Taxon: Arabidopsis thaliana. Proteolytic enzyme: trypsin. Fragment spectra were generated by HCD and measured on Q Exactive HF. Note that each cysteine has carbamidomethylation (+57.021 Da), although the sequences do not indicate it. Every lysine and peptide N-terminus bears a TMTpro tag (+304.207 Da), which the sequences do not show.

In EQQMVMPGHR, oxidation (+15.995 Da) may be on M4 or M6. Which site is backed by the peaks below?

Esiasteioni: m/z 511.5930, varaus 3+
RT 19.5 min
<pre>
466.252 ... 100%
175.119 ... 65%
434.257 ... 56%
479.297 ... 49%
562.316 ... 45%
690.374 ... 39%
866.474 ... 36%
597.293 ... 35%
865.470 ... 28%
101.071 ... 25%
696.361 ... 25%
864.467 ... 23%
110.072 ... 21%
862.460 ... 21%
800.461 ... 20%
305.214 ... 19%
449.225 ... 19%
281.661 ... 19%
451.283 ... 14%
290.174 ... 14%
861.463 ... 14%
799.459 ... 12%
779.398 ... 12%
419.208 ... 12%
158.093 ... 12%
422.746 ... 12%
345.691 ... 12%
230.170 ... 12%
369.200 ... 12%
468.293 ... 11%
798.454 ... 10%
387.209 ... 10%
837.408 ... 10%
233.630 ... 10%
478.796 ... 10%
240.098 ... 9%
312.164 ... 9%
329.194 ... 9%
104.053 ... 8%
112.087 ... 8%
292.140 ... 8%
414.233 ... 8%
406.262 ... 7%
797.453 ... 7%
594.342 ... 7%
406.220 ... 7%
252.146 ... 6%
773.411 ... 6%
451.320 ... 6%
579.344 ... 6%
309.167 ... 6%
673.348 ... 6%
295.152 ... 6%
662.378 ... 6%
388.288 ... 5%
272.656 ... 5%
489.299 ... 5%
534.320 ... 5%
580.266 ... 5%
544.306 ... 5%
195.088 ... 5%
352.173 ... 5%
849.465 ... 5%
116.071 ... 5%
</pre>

site: M4 | peptide: EQQM(+15.99)VMPGHR. The ions y5 at 597.293, y6 at 696.361 and b4 at 837.408 fit M4 and not M6.

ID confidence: 99%
What each peak is: y4 (466.252) | y1 (175.119) | b1 (434.257) | b2 (562.316) | b3 (690.374) | y5 (597.293) | Q immonium (101.071) | y6 (696.361) | H immonium (110.072) | cleaved tag (305.214) | y4-17 (449.225) | y7-64 (779.398) | y1-17 (158.093) | y3 (369.200) | b4 (837.408) | y4^2 (233.630) | M immonium (104.053) | R-17 immonium (112.087) | int. PGH (292.140) | a1 (406.262) | b4-64 (773.411) | b3-17 (673.348) | y2-17 (295.152) | a3 (662.378) | a2 (534.320) | y5-17 (580.266) | b2-18 (544.306) | int. GH (195.088) | y3-17 (352.173)